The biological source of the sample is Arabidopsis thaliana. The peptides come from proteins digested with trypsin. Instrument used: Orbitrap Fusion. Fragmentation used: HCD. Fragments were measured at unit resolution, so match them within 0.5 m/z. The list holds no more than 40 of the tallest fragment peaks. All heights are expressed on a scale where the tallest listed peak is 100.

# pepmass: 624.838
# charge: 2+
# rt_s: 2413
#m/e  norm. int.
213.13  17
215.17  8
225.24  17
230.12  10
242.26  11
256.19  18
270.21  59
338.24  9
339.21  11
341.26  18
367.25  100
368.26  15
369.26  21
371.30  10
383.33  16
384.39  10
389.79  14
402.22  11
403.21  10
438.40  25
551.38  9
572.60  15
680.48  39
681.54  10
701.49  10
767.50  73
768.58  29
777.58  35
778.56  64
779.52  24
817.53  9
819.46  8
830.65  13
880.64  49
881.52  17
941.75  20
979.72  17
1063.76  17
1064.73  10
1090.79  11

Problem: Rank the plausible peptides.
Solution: IGVVLSGGQAPGGH
Probability correct: 99%

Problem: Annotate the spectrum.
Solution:
213.13 y2 +GH
367.25 y4 +PG
438.40 y5 +A
680.48 y8 +GGQ
767.50 y9 +S
880.64 y10 +L
369.26 b4
551.38 b6-H2O
242.26 a3
270.21 y3 or b3
979.72 y11 or b11
368.26 y4 iso1
681.54 y8 iso1
768.58 y9 iso1
881.52 y10 iso1

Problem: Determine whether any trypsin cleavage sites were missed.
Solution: Count: 0.

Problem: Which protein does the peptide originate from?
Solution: Pyrophosphate--fructose 6-phosphate 1-phosphotransferase subunit beta 1 (PFP-BETA1, Q8W4M5), residues 98 to 111 (not unique: other genes encoding it, 4).

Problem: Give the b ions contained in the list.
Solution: b4.